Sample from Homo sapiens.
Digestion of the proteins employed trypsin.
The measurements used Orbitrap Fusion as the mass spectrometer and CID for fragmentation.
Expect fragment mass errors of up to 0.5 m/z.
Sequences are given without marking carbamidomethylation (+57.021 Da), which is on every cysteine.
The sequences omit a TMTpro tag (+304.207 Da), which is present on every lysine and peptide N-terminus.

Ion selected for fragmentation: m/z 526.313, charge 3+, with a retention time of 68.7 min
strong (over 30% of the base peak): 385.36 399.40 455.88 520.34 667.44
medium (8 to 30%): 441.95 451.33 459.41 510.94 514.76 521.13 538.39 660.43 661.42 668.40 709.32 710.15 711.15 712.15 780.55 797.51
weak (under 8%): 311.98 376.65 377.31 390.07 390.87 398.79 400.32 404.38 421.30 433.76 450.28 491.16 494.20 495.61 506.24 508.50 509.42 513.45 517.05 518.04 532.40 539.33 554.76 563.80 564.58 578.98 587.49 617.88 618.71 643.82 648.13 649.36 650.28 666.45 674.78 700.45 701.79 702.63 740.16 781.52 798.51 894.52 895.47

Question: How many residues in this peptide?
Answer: It has 8 residues.

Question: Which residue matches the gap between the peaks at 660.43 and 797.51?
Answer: Peak-to-peak difference 137.08; matches histidine (H), residue mass 137.06.

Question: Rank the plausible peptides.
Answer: {"VQQHIESK": 0.99}

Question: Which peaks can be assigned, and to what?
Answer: 399.40 -> b4++, 404.38 -> b1, 451.33 -> y1, 455.88 -> b5++, 459.41 -> y5++, 532.40 -> b2, 538.39 -> y2, 539.33 -> y2 isotope, 563.80 -> b7++, 587.49 -> y7++, 660.43 -> b3, 661.42 -> b3 isotope, 667.44 -> y3, 668.40 -> y3 isotope, 780.55 -> y4, 781.52 -> y4 isotope, 797.51 -> b4, 798.51 -> b4 isotope

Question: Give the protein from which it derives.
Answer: DNA mismatch repair protein Mlh1 (MLH1, P40692), residues 326 to 333.

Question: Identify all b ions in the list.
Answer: b1, b2, b3, b4, b5 and b7.